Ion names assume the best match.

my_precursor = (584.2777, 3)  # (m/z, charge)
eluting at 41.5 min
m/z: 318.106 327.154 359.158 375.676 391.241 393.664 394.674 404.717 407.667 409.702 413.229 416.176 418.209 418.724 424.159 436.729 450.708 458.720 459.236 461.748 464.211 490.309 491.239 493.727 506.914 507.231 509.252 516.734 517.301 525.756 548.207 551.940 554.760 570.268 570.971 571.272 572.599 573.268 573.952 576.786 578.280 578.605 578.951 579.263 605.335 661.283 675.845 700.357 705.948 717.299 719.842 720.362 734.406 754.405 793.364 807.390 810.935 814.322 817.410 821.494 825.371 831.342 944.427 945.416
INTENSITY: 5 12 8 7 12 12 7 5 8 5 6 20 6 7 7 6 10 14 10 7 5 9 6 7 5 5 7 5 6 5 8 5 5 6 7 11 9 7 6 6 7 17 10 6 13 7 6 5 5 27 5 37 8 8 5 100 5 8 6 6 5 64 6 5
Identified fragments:
mz,ion
391.241,y_3 +MLK
490.309,y_4 +V
605.335,y_5 +D
720.362,y_6 +D
807.390,y_7 +S
570.268,b_5
717.299,b_6 +M(ox)
359.158,b_6++
831.342,b_7 +N
416.176,b_7++
944.427,b_8 +L
509.252,y_9-NH3++
814.322,b_7-NH3
407.667,b_7-NH3++
464.211,b_8-NH3++
507.231,b_9-H2O++
578.280,precursor-H2O+++
578.605,precursor-NH3+++
Match: GVHFEM(ox)NLSDDVMLK 0.99
Molecular formula: C75H119N19O25S2
Precursor error: +2.7 ppm
Intensity explained: 53%
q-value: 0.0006

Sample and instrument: The sample analysed here came from Phocaeicola dorei CL02T00C15. The study asks how Bacteroides species change Clostridioides difficile toxin expression in mixed biofilms. Proteomics compares Phocaeicola (Bacteroides) dorei biofilms grown alone with biofilms co-cultured with C. difficile, three biological replicates each. Sample conditions: strain: CL02T00C15; medium: SAB+ broth. The digesting enzyme was trypsin. Note that the instrument was timsTOF Pro.